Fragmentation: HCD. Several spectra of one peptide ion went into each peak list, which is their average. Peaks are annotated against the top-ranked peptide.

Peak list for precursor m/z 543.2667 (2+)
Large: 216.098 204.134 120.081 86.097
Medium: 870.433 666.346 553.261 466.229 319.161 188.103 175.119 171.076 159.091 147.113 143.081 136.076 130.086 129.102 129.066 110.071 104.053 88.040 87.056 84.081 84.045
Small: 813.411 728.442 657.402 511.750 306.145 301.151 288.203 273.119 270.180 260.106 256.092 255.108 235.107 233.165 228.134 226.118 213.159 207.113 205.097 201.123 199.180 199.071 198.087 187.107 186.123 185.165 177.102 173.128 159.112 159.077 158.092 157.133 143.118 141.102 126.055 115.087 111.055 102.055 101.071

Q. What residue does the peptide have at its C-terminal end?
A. K (lysine).

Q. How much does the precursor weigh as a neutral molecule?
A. 1084.519 Da. Working: subtract the proton mass 1.00728 from the m/z, then multiply by 2.

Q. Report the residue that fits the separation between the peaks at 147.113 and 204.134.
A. Subtraction gives 57.021, which matches the residue mass of glycine (G) (57.021).

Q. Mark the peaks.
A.
L/I immonium	86.097
F immonium	120.081
y(2)+	204.134
b(2)+	216.098
y(5)+	553.261
y(1)-H2O+	129.102
a(2)+	188.103
K-NH3 immonium	84.081
y(3)+	319.161
y(6)+	666.346
y(1)+	147.113
y(8)+	870.433
a(1)+	87.056
D immonium	88.040
y(1)-NH3+	130.086
y(4)+	466.229
b(3)-H2O+	255.108
y(2)-H2O+	186.123
b(2)-NH3+	199.071
int(SF-CO)	207.113
int(IS)	201.123
b(3)+	273.119
b(2)-H2O+	198.087
y(7)+	813.411
int(GF-CO)	177.102
y(3)-H2O+	301.151
b(3)-NH3+	256.092
int(TG)	159.077
y(2)-NH3+	187.107
int(GF)	205.097
int(SF)	235.107
int(TGF)	306.145
int(IS-CO)	173.128

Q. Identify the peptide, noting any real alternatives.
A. NTGFISFDGK
Assignment confidence: very strong, 99%

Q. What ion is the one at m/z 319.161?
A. That peak, m/z 319.161, is y(3)+: the last 3 residues (DGK), charge 1+.

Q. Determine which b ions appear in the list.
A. b2 and b3.

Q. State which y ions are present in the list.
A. y1, y2, y3, y4, y5, y6, y7 and y8.